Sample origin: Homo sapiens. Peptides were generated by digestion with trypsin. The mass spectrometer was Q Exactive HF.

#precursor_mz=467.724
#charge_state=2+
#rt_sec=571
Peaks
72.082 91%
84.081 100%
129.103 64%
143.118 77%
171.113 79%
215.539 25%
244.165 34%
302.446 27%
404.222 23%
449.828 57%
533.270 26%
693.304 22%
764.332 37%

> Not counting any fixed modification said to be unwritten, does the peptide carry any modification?
Yes, it bears carbamidomethylation on C4.

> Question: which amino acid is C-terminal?
Arginine (R).

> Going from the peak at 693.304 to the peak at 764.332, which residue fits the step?
The distance between the peaks is 71.028, which fits the residue mass of alanine (A), 71.037.

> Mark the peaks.
| m/z | ion |
|---|---|
| 404.222 | y4 |
| 533.270 | y5 |
| 693.304 | y6 |
| 764.332 | y7 |
| 171.113 | b2 |
| 143.118 | a2 |
| 72.082 | immonium V |

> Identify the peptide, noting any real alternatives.
VAAC[Carbamidomethyl]EATGR (very strong, 99%)

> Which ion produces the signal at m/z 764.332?
The identity of the m/z 764.332 peak is y7: the last 7 residues (ACEATGR), charge 1+.

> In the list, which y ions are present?
y4, y5, y6 and y7.

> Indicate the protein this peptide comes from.
Complement receptor type 2 (CR2, P20023), residues 468 to 476.